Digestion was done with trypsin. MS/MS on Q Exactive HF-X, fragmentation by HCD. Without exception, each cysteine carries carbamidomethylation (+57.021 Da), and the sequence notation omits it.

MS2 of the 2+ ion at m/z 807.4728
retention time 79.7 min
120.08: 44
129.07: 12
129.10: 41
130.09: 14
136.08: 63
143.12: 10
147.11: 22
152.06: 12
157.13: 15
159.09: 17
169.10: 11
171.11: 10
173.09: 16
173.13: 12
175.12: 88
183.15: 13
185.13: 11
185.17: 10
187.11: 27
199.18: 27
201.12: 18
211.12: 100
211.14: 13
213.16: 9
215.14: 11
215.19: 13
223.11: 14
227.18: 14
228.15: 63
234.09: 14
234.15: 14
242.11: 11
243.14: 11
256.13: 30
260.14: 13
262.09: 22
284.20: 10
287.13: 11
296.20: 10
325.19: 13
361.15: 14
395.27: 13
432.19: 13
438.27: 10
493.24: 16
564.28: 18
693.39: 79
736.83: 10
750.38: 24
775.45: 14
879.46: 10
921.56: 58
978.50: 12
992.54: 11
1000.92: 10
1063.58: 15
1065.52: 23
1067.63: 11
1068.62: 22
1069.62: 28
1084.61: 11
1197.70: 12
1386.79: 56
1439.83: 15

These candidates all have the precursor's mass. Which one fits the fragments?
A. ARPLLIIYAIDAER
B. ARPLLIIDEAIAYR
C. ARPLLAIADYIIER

Best fit: C
Matched b and y ions per candidate: 6 for A, 6 for B and 12 for C.

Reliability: 0.99
Matched peaks:
immonium Y	136.08
internal-LA-CO	157.13
y1+	175.12
internal-PL-CO	183.15
internal-LA	185.13
b2-NH3+	211.12
internal-PL	211.14
internal-IE-CO	215.14
b2+	228.15
internal-IE	243.14
y2-NH3+	287.13
internal-PLLA	395.27
b4+	438.27
y5+	693.39
y7+	879.46
b9+	921.56
y8+	992.54
y9+	1063.58
b10+	1084.61
b11+	1197.70
y12+	1386.79
b13+	1439.83
Probable second peptide in the scan: IIGATIVGAGAGDM[Oxidation]ISEVSVAMQSK, charge 3, m/z 807.75; its peaks: y1+ 147.11, b2+ 227.18, y2+ 234.15, b3+ 284.20, y4+ 493.24, y5+ 564.28, y7+ 750.38, y9+ 978.50, y10+ 1065.52